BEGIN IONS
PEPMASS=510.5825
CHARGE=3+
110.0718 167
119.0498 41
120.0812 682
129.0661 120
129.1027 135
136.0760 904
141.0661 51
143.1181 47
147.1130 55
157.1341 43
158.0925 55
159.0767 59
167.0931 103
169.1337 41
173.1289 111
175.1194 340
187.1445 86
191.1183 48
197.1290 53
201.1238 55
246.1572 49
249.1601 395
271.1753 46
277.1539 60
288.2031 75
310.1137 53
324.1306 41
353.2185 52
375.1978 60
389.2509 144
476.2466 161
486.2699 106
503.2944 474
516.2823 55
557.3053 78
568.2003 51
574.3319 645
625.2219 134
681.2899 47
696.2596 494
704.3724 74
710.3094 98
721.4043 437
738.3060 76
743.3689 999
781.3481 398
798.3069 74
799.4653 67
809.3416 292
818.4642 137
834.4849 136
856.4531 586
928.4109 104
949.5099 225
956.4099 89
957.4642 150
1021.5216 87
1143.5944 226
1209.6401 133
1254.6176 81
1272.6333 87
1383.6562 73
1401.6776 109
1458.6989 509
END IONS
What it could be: {"AGEEH[+57.0215]DIFANTLR": 0.80, "something unlisted": 0.20}
Peaks accounted for: Imm-H 110.0718, Imm-F 120.0812, b2 129.0661, y1-NH3 158.0925, y1 175.1194, y2-NH3 271.1753, y2 288.2031, internal-H[+57.0215]D 310.1137, internal-EH[+57.0215] 324.1306, y3 389.2509, y4-NH3 486.2699, y4 503.2944, y5-NH3 557.3053, internal-EEH[+57.0215]D 568.2003, y5 574.3319, b6 696.2596, y6-NH3 704.3724, y6 721.4043, a7 781.3481, b7 809.3416, y7 834.4849, a8 928.4109, y8 949.5099, b8 956.4099, y9 1143.5944, y10-H2O 1254.6176, y10 1272.6333, y11-H2O 1383.6562, y11 1401.6776, y12 1458.6989

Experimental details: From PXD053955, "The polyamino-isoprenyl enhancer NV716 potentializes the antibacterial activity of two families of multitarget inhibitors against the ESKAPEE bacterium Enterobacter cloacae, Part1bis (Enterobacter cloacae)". Origin (species): Enterobacter cloacae. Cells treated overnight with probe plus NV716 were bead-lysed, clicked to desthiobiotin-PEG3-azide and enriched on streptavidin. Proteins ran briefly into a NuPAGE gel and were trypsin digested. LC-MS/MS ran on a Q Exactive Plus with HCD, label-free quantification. Experimental condition: strain: ATCC 23355; material: cell lysate; extract: streptavidin enrichment of click-labelled proteins. Digestion protease: trypsin. Run on Q Exactive Plus. Fragment peaks have been charge-reduced to 1+ wherever their charge could be determined.